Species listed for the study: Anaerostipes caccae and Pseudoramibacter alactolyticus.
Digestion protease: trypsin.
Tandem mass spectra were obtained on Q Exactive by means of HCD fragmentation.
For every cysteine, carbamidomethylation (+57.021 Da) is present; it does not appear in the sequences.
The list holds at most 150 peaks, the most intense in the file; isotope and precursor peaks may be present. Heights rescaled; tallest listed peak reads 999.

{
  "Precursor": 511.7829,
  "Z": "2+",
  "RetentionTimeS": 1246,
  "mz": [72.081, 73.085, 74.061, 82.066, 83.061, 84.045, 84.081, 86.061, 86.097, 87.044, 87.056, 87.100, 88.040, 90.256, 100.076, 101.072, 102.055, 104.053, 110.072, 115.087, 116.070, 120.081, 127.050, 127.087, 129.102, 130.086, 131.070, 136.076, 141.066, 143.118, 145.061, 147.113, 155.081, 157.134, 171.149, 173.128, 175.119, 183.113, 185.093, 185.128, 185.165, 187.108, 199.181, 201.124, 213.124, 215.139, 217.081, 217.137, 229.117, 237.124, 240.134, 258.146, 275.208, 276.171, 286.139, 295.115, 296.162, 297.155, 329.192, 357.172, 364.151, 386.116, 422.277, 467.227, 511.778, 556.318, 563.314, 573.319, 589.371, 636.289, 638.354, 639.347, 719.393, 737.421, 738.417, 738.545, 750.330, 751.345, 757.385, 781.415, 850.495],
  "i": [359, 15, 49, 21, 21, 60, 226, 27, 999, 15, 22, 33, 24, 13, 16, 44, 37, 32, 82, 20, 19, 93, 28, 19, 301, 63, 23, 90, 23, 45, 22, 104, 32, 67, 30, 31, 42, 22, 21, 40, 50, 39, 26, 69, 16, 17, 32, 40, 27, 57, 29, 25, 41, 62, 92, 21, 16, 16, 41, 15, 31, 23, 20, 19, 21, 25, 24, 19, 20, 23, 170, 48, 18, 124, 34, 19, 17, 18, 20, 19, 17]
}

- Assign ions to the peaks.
  147.11 is y1 | 275.21 is y2 | 422.28 is y3 | 638.35 is y5 | 737.42 is y6 | 850.50 is y7 | 286.14 is b3 | 129.10 is y1-H2O | 130.09 is y1-NH3 | 145.06 is a2 | 258.15 is a3 | 511.78 is precursor^2+ | 187.11 is internal VS | 201.12 is internal DI-CO | 217.08 is internal SE | 229.12 is internal DI | 276.17 is internal FK | 364.15 is internal SEF | 72.08 is imm V | 84.05 is imm E-H2O | 84.08 is imm K-NH3 | 86.10 is imm L/I | 88.04 is imm D | 102.06 is imm E | 120.08 is imm F | 73.09 is imm V isotope | 87.10 is imm L/I isotope

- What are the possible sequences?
  GDIVSEFKK
Probability: 0.99

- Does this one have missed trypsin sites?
  Total missed: 1 (after K8).

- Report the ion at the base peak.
  The peak at m/z 86.097 is assigned to imm L/I, which represents the immonium ion of leucine or isoleucine.

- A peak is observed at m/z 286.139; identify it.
  The ion b3 gives the peak at m/z 286.139; it corresponds to the first 3 residues (GDI), charge 1+.